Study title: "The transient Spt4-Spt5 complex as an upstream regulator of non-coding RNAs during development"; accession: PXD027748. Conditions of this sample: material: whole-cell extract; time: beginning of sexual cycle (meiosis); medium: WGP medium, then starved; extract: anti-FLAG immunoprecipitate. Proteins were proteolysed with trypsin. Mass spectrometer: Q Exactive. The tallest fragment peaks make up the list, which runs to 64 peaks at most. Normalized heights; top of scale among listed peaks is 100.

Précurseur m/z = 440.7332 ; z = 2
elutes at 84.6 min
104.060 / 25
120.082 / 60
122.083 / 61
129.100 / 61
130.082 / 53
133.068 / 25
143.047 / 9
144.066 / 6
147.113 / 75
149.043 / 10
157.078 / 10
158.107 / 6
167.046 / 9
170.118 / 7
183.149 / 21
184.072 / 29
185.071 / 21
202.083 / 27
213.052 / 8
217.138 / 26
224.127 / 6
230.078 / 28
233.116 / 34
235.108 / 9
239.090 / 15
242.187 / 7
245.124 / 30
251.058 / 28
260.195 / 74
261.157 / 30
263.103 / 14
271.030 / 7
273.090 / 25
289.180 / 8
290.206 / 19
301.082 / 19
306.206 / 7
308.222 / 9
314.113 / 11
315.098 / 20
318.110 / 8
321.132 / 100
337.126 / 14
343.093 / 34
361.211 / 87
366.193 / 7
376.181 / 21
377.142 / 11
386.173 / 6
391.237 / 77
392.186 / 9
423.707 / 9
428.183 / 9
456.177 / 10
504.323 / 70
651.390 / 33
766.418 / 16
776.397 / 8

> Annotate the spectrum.
m/z 147.113: y1 +K
m/z 260.195: y2 +L
m/z 391.237: y3 +M
m/z 504.323: y4 +L
m/z 651.390: y5 +F
m/z 766.418: y6 +D
m/z 230.078: b2 +ND
m/z 377.142: b3 +F
m/z 242.187: y2-H2O
m/z 213.052: b2-NH3
m/z 202.083: a2
m/z 120.082: imm. F

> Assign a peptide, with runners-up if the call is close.
NDFLMLK
Posterior probability: 0.99
Also possible: none

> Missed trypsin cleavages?
It has none.